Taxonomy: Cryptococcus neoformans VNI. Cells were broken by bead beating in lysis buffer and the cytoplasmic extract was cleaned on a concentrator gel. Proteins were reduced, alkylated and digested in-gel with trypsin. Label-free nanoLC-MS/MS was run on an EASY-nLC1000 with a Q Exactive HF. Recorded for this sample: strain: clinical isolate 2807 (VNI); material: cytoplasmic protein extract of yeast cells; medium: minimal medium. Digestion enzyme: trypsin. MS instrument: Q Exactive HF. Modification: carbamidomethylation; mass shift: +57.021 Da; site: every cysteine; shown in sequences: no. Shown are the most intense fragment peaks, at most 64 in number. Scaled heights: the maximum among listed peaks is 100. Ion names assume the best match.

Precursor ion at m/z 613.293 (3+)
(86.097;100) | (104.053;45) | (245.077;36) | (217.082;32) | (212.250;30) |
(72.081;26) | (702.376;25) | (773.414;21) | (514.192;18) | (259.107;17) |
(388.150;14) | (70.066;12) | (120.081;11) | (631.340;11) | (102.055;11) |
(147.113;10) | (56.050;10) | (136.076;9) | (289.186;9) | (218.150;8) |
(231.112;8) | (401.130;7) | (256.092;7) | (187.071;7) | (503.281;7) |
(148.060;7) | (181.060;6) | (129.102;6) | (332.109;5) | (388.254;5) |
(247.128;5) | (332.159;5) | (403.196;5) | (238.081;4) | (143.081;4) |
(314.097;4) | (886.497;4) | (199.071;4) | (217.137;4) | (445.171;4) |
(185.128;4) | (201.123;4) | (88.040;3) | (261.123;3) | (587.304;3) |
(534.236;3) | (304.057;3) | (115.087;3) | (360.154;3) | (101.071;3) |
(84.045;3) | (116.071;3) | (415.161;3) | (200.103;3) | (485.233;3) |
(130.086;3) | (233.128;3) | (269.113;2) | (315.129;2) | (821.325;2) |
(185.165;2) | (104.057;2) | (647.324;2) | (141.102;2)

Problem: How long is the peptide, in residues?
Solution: The peptide has 18 residues.

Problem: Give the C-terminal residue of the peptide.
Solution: Lysine [K].

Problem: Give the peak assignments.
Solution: 86.097: immonium L/I | 104.053: immonium M | 245.077: b2 | 217.082: a2 | 72.081: immonium V | 702.376: y7 | 773.414: y8 | 70.066: immonium P | 631.340: y6 | 102.055: immonium E | 147.113: y1 | 136.076: immonium Y | 289.186: y3 | 218.150: y2 | 401.130: b4-18 | 503.281: y5 | 129.102: y1-18 | 332.109: b3 | 388.254: y4 | 332.159: int PYA | 403.196: int PYAA | 143.081: int AA | 314.097: b3-18 | 886.497: y9 | 185.128: int LA | 201.123: y2-17 | 88.040: a1 | 261.123: int PY | 534.236: int PYAAM | 115.087: int AA-28 | 101.071: immonium Q | 84.045: immonium E-18 | 200.103: int AQ | 130.086: y1-17 | 233.128: int PY-28 | 315.129: int AQD | 821.325: b8 | 647.324: int PYAAML

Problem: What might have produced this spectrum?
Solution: DESSPYAAMLAAQDVAAK
Probability: 99%
Runners-up: n/a

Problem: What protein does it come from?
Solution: Small subunit ribosomal protein S14 (CNAG_05904, J9VUD6), residues 66 to 83.

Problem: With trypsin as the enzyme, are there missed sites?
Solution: None.